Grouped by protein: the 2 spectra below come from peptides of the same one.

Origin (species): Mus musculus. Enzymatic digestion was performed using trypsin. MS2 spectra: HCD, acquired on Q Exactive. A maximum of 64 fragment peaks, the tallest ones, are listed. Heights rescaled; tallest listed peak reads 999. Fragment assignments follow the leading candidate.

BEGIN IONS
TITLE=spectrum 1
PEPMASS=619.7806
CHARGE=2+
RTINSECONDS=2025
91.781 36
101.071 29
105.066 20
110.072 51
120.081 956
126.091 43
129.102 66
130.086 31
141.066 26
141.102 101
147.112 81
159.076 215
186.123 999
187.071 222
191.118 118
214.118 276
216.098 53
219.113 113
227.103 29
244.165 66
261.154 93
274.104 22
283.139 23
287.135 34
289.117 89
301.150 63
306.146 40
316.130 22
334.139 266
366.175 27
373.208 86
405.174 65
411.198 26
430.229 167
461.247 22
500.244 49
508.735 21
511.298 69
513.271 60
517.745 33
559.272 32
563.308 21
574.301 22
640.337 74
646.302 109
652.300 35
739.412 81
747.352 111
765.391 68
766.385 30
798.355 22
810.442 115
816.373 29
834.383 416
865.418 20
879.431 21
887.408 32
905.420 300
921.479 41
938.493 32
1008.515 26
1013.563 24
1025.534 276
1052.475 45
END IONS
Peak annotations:
y1 +K 147.112
y3 +PE 373.208
y4 +G 430.229
y5 +E 559.272
y6 +S 646.302
y7 +T 747.352
y8 +S 834.383
y9 +A 905.420
b2 +DA 187.071
b3 +F 334.139
b4 +A 405.174
y1-H2O 129.102
y1-NH3 130.086
y8-H2O 816.373
y9-H2O 887.408
y10-H2O^2+ 517.745
b3-H2O 316.130
a2 159.076
a3 306.146
int(AF-CO) 191.118
int(AF) 219.113
int(PE) 227.103
int(SEG) 274.104
Imm-F 120.081
Proposed peptides: {"DAFASTSEGPEK": "99%"}

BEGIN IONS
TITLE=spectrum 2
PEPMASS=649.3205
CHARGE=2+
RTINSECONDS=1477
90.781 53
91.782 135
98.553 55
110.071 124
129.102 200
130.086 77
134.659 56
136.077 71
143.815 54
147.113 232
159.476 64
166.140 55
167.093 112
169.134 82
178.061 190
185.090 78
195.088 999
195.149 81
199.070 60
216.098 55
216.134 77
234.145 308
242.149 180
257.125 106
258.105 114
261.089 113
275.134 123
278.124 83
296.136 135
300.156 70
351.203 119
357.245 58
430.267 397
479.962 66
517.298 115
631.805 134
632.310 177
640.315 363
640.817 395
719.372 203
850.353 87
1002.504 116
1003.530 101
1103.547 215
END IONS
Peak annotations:
y1 +K 147.113
y2 +S 234.145
y4 +PV 430.267
y5 +S 517.298
y9 1002.504
b2 +GH 195.088
b3 +T 296.136
y1-H2O 129.102
y1-NH3 130.086
y2-H2O 216.134
b3-H2O 278.124
a2 167.093
parent-H2O^2+ 640.315
int(SP) 185.090
Imm-H 110.071
parent-H2O^2+ iso1 640.817
Proposed peptides: {"GHTEENLSPVSK": "99%"}

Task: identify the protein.
Soluble lamin-associated protein of 75 kDa (Fam169a, Q5XG69).

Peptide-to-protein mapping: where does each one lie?
DAFASTSEGPEK (308-319), GHTEENLSPVSK (505-516).

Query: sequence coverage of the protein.
Together they cover 24 out of 665 residues (4%).